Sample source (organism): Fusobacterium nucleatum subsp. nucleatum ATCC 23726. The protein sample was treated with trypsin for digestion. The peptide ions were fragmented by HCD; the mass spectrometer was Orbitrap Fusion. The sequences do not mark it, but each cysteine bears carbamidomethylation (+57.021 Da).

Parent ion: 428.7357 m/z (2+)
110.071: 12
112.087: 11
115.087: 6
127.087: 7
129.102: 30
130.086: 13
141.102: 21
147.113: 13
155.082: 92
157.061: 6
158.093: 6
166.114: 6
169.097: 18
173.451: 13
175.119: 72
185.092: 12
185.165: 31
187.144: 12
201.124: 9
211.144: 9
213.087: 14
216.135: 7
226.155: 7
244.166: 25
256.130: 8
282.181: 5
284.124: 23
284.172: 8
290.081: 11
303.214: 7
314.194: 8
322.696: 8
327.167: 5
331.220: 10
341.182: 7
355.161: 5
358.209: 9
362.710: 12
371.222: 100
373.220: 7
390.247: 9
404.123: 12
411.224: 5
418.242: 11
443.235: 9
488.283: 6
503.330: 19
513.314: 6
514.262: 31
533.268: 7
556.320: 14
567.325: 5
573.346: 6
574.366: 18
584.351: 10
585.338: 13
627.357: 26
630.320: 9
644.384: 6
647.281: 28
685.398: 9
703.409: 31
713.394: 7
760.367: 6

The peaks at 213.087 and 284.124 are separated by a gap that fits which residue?
The spacing comes out at 71.037. That corresponds to alanine (A), residue mass 71.037.

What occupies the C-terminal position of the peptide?
Arginine, i.e. R.

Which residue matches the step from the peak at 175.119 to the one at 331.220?
Gap 156.101: arginine (R), residue mass 156.101.

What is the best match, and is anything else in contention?
DPALERR (prob. 98%)

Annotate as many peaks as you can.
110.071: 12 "?"
112.087: 11 "imm R-NH3"
115.087: 6 "?"
127.087: 7 "?"
129.102: 30 "?"
130.086: 13 "?"
141.102: 21 "?"
147.113: 13 "?"
155.082: 92 "?"
157.061: 6 "?"
158.093: 6 "y1-NH3+"
166.114: 6 "?"
169.097: 18 "?"
173.451: 13 "?"
175.119: 72 "y1+"
185.092: 12 "a2+"
185.165: 31 "?"
187.144: 12 "?"
201.124: 9 "?"
211.144: 9 "?"
213.087: 14 "b2+"
216.135: 7 "?"
226.155: 7 "?"
244.166: 25 "?"
256.130: 8 "a3+"
282.181: 5 "internal PAL"
284.124: 23 "b3+"
284.172: 8 "?"
290.081: 11 "?"
303.214: 7 "?"
314.194: 8 "y2-NH3+"
322.696: 8 "y5++"
327.167: 5 "?"
331.220: 10 "y2+"
341.182: 7 "?"
355.161: 5 "?"
358.209: 9 "?"
362.710: 12 "y6-NH3++"
371.222: 100 "y6++"
373.220: 7 "?"
390.247: 9 "?"
404.123: 12 "?"
411.224: 5 "internal PALE"
418.242: 11 "?"
443.235: 9 "y3-NH3+"
488.283: 6 "?"
503.330: 19 "?"
513.314: 6 "?"
514.262: 31 "?"
533.268: 7 "?"
556.320: 14 "y4-NH3+"
567.325: 5 "internal PALER"
573.346: 6 "y4+"
574.366: 18 "?"
584.351: 10 "?"
585.338: 13 "?"
627.357: 26 "y5-NH3+"
630.320: 9 "?"
644.384: 6 "y5+"
647.281: 28 "?"
685.398: 9 "?"
703.409: 31 "?"
713.394: 7 "?"
760.367: 6 "?"

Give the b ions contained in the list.
b2 and b3.

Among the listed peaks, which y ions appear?
y1, y2, y4, y5 and y6.

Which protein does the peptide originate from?
Chaperone protein ClpB (clpB, Q8RHQ8), residues 324 to 330.